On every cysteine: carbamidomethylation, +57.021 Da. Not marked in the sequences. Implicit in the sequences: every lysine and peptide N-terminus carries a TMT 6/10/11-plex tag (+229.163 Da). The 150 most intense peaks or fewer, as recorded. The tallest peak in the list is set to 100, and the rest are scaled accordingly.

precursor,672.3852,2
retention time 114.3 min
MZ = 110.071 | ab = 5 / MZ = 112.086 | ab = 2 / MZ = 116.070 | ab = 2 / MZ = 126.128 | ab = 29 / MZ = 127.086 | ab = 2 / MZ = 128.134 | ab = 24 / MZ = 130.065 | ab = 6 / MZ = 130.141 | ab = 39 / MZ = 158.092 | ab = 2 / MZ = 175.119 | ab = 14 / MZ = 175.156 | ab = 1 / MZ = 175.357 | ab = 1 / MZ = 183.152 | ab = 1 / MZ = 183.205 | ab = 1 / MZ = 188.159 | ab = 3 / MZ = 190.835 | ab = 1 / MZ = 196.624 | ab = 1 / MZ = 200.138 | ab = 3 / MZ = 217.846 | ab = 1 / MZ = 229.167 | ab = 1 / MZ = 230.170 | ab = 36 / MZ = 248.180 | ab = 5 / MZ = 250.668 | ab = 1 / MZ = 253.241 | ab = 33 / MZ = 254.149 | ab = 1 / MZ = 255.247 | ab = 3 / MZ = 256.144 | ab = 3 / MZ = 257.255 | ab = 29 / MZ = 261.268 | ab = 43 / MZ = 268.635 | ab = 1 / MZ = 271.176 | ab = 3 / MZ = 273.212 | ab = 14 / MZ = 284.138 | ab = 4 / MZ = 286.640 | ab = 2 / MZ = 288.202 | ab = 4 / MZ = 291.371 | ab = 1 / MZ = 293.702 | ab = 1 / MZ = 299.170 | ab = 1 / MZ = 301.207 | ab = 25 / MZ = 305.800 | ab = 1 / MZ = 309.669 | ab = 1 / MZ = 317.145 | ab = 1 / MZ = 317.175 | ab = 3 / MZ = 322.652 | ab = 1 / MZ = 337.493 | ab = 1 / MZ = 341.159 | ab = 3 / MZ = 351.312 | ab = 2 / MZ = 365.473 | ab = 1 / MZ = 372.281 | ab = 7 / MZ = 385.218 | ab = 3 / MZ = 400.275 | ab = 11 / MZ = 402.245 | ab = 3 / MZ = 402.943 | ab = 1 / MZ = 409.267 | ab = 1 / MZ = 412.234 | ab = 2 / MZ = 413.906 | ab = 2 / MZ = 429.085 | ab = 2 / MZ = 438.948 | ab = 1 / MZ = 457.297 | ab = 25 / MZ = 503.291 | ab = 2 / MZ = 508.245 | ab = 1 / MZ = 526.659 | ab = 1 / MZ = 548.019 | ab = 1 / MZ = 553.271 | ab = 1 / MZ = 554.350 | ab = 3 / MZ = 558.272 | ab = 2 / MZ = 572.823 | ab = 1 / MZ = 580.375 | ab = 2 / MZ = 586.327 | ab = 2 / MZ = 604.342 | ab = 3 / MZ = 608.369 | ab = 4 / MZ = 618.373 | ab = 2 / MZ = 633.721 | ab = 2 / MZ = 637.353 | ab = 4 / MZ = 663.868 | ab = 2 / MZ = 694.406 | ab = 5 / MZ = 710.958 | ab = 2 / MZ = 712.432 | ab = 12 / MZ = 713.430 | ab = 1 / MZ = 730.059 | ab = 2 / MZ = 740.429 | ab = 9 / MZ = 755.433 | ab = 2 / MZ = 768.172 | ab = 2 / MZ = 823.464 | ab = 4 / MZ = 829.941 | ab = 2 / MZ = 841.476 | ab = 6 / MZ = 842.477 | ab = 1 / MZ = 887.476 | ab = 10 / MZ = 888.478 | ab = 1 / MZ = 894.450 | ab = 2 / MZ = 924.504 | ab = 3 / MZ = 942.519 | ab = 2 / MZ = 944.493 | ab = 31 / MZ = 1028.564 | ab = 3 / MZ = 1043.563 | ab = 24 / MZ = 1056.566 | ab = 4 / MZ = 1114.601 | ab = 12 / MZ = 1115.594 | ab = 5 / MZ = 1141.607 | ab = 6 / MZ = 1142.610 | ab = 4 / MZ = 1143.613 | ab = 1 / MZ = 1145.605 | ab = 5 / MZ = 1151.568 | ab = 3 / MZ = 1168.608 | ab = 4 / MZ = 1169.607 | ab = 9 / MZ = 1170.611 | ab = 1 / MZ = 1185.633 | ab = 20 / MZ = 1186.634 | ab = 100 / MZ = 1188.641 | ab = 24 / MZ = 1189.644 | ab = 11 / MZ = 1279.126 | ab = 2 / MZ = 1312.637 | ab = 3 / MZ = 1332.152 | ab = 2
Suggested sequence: AVGPWTTNLR
Reliability: high
Modifications: only the fixed ones
Formula: C58[13C]4H99N16[15N]O16
Monoisotopic mass: 1342.7560 Da
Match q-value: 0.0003
Annotation: 112.086 imm. R-NH3, 126.128 reporter, 128.134 reporter, 130.141 reporter, 158.092 y1-NH3, 175.119 y1, 230.170 tag ion, 254.149 int VGP, 271.176 y2-NH3, 273.212 a1, 288.202 y2, 301.207 b1, 317.145 int TTN, 341.159 int GPW, 372.281 a2, 385.218 y3-NH3, 400.275 b2, 402.245 y3, 457.297 b3, 503.291 y4, 554.350 b4, 586.327 y5-H2O, 604.342 y5, 663.868 precursor-NH3^2, 712.432 a5, 713.430 a5 13C, 740.429 b5, 823.464 b6-H2O, 841.476 b6, 842.477 b6 13C, 887.476 y7, 888.478 y7 13C, 924.504 b7-H2O, 942.519 b7, 944.493 y8, 1043.563 y9, 1056.566 b8

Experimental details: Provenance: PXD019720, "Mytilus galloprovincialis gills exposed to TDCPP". Species of origin: Mytilus galloprovincialis. Recorded for this sample: run type: fraction series; material: gills; mixed conditions: control, solvent control (acetone) and TDCPP 10 µg/L at 7 and 28 days; extract: high pH reversed-phase peptide fraction; fraction: fraction 8. The proteins had been digested by trypsin. Mass spectrometer used: LTQ Orbitrap Elite.